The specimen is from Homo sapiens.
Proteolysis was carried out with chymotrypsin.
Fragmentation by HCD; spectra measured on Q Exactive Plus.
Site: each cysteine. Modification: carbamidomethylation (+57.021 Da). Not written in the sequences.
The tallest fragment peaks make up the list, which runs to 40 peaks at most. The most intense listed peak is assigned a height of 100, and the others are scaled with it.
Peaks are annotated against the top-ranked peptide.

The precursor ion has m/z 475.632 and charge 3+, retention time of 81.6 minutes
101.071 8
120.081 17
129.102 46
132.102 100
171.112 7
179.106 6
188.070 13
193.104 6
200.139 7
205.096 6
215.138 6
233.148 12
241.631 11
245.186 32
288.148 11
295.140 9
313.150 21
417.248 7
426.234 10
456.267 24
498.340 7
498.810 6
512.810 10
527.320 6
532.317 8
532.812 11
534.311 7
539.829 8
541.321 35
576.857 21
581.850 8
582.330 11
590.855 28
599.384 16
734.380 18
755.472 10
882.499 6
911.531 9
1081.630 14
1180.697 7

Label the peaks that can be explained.
mz,ion
132.102,y1+
245.186,y2+
200.139,b2+
498.340,b5+
599.384,b6+
911.531,b9+
456.267,b9++
512.810,b10++
1081.630,b11+
541.321,b11++
1180.697,b12+
590.855,b12++
532.317,b11-H2O++
532.812,b11-NH3++
581.850,b12-H2O++
171.112,internal GL
215.138,internal LT
295.140,internal PSQ-H2O
313.150,internal PSQ
426.234,internal PSQI
101.071,immonium Q

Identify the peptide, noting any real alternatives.
* AKKGLTPSQIGVIL, 98%